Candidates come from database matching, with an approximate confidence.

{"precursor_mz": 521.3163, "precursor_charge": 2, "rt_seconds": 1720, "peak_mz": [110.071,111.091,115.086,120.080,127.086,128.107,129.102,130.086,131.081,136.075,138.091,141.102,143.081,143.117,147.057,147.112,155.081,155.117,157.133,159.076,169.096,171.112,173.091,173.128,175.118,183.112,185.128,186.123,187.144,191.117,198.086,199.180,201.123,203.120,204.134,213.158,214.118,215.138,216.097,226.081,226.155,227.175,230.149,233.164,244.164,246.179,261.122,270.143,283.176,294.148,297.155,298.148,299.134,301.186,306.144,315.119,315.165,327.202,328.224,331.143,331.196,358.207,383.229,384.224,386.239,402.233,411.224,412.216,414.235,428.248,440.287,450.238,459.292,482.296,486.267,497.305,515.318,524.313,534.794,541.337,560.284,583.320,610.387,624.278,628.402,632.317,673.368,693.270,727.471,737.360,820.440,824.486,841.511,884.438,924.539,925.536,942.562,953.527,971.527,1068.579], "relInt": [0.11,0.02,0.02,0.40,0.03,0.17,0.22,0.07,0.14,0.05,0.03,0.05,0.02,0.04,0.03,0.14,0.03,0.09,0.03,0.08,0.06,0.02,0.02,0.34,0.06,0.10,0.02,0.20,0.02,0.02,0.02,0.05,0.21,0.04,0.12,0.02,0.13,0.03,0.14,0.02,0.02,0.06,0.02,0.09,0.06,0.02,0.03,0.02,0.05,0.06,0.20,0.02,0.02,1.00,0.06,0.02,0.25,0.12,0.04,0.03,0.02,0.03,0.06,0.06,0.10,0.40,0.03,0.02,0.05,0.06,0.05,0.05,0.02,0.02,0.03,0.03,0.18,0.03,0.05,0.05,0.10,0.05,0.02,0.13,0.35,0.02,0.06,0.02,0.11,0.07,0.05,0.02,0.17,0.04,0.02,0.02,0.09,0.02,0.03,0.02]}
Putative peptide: VTNVLITPGK [0.99]
Modifications: none
Precursor mass error: -4.7 ppm
Matched intensity: 64%
Bond coverage: 9 of 9
Precursor neutral mass: 1040.618 Da
Matched peaks: y1 147.112, y2 204.134, y3 301.186, y4 402.233, y5 515.318, y6 628.402, y7 727.471, y8 841.511, y9 942.562, b2 201.123, b3 315.165, b4 414.235, y1-H2O 129.102, y1-NH3 130.086, y2-H2O 186.123, y3-H2O 283.176, y4-H2O 384.224, y5-H2O 497.305, y6-H2O 610.387, y8-NH3 824.486, y9-NH3 925.536, b2-H2O 183.112, b3-H2O 297.155, a2 173.128, a4 386.239, int. PG-CO 127.086, int. PG 155.081, int. IT-CO 187.144, int. TN-H2O 198.086, int. LI-CO 199.180, int. VL 213.158, int. NV 214.118, int. IT 215.138, int. TN 216.097, int. LI 227.175, int. NVL 327.202, int. LIT 328.224, int. TNVL 428.248, int. NVLI 440.287

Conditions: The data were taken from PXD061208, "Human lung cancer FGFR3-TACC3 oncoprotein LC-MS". Sample organism: Homo sapiens. Sample conditions: strain: A549; material: cell lysate immunoprecipitate; genotype: FGFR3 overexpression; extract: anti-FLAG immunoprecipitation. Proteins were digested with trypsin. Acquired on Orbitrap Exploris 480 with HCD.